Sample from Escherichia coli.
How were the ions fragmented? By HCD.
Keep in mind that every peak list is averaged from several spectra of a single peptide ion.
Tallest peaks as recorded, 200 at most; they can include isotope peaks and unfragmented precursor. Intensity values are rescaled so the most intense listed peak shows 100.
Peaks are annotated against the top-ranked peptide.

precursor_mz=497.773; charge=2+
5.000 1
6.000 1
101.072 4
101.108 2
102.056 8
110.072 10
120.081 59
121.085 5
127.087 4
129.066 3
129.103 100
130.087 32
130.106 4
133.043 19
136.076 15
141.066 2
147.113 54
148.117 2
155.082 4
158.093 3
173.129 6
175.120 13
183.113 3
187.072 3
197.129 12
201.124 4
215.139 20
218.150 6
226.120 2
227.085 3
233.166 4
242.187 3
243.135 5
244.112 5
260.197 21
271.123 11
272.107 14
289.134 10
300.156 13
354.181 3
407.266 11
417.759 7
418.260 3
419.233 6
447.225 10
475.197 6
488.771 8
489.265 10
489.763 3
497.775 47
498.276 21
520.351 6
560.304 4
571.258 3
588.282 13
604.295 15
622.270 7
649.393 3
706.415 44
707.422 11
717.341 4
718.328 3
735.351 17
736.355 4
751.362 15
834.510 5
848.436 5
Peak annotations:
y1 +K: 147.113
y2 +L: 260.197
y3 +F: 407.266
y4 +I: 520.351
y5 +E: 649.393
y6 +G: 706.415
y7 +K: 834.510
y7^2: 417.759
b2 +C[Carbamidomethyl]K: 289.134
b4 +GE: 475.197
b5 +I: 588.282
b6 +F: 735.351
b7 +L: 848.436
y1-H2O: 129.103
y1-NH3: 130.087
y2-H2O: 242.187
b2-H2O: 271.123
b2-NH3: 272.107
b5-NH3: 571.258
b6-H2O: 717.341
b6-NH3: 718.328
a1: 133.043
precursor-H2O^2: 488.771
precursor-NH3^2: 489.265
precursor^2: 497.775
int GE: 187.072
int EI-CO: 215.139
int EI: 243.135
int GEI: 300.156
int GEIF: 447.225
imm. K: 101.108
imm. E: 102.056
imm. F: 120.081
imm. F isotope: 121.085
y1-H2O isotope: 130.106
y1 isotope: 148.117
y7^2 isotope: 418.260
precursor-NH3^2 isotope: 489.763
precursor^2 isotope: 498.276
y6 isotope: 707.422
b6 isotope: 736.355
Interpretation: C[Carbamidomethyl]KGEIFLK, firm, 99%
Molecular formula: C45H75N11O12S | Calculated monoisotopic mass: 993.5317 Da | Backbone bonds with an ion: 7 of 7 | Species: Escherichia coli